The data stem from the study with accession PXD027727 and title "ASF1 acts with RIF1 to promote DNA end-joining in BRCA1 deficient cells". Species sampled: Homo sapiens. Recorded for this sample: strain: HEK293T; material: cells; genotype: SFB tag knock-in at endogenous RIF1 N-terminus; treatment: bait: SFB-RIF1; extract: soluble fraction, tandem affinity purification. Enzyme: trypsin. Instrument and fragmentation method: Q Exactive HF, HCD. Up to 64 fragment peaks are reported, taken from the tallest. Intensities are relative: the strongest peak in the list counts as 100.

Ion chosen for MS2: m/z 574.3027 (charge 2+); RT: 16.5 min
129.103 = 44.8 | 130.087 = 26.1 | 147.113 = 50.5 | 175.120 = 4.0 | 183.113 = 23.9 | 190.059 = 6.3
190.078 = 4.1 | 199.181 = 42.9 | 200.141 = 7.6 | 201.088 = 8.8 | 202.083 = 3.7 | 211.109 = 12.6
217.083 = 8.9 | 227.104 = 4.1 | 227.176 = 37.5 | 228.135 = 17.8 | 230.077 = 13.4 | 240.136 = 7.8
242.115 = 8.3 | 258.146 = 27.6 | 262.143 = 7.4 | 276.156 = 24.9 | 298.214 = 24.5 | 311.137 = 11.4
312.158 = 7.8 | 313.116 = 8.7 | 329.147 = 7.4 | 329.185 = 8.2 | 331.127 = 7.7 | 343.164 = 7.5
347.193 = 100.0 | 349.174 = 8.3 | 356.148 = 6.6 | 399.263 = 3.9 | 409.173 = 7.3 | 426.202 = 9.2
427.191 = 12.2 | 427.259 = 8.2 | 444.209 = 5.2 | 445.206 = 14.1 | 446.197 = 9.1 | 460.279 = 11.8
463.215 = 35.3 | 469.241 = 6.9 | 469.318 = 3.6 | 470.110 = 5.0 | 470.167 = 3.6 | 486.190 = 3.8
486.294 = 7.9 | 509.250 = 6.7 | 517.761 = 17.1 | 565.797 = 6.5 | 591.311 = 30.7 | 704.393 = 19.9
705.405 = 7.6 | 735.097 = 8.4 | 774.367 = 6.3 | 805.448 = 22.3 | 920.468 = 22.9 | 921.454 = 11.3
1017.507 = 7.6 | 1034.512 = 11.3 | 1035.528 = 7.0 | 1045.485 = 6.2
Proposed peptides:
  LNDTIKNSDK, probability 99%
Modified residues: none
Molecular formula: C47H82N14O19
Error: +2.4 ppm
Intensity explained: 43%
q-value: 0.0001
Source protein: Telomere-associated protein RIF1 (RIF1, Q5UIP0)
Taxon: Homo sapiens
Neutral mass: 1146.591 Da
Labelled peaks: 129.103 = y1-H2O; 130.087 = y1-NH3; 147.113 = y1; 200.141 = a2; 211.109 = b2-NH3; 228.135 = b2; 262.143 = y2; 313.116 = internal NDT-H2O; 331.127 = internal NDT; 343.164 = b3; 349.174 = y3; 426.202 = b4-H2O; 444.209 = b4; 445.206 = y4-H2O; 463.215 = y4; 509.250 = y9-NH3++; 517.761 = y9++; 565.797 = prec-NH3++; 591.311 = y5; 704.393 = y6; 805.448 = y7; 920.468 = y8; 1034.512 = y9